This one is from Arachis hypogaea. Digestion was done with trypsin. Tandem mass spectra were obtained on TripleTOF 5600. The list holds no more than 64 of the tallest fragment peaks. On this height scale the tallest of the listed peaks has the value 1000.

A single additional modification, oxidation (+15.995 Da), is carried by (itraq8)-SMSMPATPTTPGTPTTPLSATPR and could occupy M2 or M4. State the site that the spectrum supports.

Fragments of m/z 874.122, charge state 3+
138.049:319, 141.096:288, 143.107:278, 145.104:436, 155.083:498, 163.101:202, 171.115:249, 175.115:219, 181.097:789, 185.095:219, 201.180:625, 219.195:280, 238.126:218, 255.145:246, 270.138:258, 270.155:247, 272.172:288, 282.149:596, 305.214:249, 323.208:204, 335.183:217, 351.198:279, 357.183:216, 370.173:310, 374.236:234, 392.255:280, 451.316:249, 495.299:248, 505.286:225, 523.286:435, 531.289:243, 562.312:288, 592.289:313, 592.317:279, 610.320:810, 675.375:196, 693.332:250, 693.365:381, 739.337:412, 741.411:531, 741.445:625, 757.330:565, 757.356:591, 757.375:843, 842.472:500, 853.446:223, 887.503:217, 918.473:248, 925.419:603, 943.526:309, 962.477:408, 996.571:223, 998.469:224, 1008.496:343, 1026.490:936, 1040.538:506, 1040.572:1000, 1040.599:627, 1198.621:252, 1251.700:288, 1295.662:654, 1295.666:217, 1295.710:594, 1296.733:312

Supporting ion data: b2+ at 523.286 and b3+ at 610.320. Fit: M4, not M2. With the modification at M4, the peptide reads (itraq8)-SMSM(ox)PATPTTPGTPTTPLSATPR.

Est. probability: 0.99
Peak identities: 255.145 (y2-NH3+), 272.172 (y2+), 305.214 (tag ion), 495.299 (a2+), 523.286 (b2+), 531.289 (y5+), 562.312 (y11-H2O++), 592.317 (b3-H2O+), 610.320 (b3+), 739.337 (b4-H2O+), 741.411 (y7+), 757.356 (b4+), 842.472 (y8+), 943.526 (y9+), 1008.496 (b7-H2O+), 1026.490 (b7+), 1040.538 (y21-H2O++), 1040.572 (y10+), 1198.621 (y12+), 1295.710 (y13+)